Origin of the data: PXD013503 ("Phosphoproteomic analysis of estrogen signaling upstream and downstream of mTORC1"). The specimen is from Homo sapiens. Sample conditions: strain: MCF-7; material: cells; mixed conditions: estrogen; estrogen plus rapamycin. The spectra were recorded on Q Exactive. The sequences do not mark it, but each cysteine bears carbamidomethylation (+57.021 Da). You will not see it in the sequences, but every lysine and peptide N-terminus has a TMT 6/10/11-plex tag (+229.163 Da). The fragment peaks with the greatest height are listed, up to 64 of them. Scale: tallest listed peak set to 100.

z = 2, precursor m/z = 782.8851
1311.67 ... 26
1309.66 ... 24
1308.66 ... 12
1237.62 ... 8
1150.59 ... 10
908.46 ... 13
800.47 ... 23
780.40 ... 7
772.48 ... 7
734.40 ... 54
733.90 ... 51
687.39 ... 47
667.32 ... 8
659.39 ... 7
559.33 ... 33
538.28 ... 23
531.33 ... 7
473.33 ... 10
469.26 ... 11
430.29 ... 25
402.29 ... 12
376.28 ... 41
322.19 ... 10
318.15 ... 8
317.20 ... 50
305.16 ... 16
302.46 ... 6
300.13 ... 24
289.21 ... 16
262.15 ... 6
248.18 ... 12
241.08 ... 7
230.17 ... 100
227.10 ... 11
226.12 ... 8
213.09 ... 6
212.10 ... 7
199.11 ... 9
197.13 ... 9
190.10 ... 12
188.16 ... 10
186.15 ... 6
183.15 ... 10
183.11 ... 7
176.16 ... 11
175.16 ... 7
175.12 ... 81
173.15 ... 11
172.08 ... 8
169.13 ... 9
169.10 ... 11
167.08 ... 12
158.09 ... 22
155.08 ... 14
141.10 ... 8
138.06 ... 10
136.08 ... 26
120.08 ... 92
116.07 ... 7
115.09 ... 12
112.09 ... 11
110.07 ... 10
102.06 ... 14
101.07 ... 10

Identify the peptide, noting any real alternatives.
SLEQIES(ph)FFR
Reliability: secure
Other possibilities: none

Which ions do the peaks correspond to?
101.07 → imm Q
102.06 → imm E
112.09 → imm R-NH3
120.08 → imm F
158.09 → y1-NH3
175.12 → y1
230.17 → cleaved tag
289.21 → a1
305.16 → y2-NH3
317.20 → b1
322.19 → y2
402.29 → a2
430.29 → b2
469.26 → y3
531.33 → a3
538.28 → y4-H3PO4
559.33 → b3
659.39 → a4
667.32 → y5-H3PO4
687.39 → b4
733.90 → precursor-H3PO4^2
734.40 → precursor-H3PO4^2 iso1
772.48 → a5
780.40 → y6-H3PO4
800.47 → b5
908.46 → y7-H3PO4
1150.59 → y9-H3PO4

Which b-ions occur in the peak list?
b1, b2, b3, b4 and b5.

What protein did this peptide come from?
Solute carrier family 2, facilitated glucose transporter member 6 (SLC2A6, Q9UGQ3), residues 490 to 499.

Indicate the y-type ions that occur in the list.
y1, y2 and y3.

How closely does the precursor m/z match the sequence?
Calculated m/z 782.8841 implies an error of +1.2 ppm.